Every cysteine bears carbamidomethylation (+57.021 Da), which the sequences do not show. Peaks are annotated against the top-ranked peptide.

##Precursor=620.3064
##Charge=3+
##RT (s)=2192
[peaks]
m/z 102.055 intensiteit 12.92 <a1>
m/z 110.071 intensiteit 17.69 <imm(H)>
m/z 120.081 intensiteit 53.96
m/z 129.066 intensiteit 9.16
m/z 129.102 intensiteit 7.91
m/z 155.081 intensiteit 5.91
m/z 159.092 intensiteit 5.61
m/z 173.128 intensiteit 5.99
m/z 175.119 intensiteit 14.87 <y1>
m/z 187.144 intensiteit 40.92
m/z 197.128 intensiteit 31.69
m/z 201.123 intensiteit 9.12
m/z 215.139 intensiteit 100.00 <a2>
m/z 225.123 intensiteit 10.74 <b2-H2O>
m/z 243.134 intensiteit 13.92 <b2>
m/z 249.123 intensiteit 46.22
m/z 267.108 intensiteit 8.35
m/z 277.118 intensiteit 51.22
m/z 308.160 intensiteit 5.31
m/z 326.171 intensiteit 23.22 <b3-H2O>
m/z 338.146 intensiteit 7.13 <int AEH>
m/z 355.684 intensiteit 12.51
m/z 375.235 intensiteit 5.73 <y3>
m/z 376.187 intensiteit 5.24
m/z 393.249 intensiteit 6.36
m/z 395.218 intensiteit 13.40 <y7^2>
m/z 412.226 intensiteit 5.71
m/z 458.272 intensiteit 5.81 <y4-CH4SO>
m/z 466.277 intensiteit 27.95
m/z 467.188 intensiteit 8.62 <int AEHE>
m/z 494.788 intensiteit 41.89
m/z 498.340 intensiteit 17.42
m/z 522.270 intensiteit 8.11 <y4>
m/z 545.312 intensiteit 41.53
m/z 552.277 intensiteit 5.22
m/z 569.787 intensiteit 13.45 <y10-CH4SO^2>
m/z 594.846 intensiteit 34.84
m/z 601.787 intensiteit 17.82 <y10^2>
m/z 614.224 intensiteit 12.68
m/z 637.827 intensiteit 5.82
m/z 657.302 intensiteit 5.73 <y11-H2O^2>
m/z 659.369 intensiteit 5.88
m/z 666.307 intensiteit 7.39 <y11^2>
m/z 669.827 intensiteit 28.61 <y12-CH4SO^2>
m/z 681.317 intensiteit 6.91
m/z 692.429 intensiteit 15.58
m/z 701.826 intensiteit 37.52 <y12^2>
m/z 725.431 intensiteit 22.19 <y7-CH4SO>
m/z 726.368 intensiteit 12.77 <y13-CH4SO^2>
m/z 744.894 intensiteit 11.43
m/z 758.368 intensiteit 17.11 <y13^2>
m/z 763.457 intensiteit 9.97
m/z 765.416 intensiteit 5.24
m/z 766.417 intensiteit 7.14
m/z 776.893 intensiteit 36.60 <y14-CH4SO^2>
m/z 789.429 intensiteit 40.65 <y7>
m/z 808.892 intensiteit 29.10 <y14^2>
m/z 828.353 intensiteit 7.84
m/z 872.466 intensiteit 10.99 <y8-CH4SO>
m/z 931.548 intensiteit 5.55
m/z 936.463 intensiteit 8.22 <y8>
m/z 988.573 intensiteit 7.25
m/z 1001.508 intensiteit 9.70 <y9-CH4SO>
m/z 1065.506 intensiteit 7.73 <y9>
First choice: EITLAEHEM[Oxidation]PGLM[Oxidation]SIR, probability 0.99
Elemental formula: C78H131N21O27S2
Calculated monoisotopic mass: 1857.8965 Da
Intensity explained: 49%
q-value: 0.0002
Protein: Adenosylhomocysteinase (ahcY, A0AA37BWN3)
Protein positions: 23-38
Protein's organism: Streptomyces albidoflavus
Measured neutral mass: 1857.897 Da
Order not fixed by the main ion series: E1-I2, P10-L12, S14-I15

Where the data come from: Digestion enzyme: trypsin. Run on Orbitrap Exploris 480, fragmented with HCD.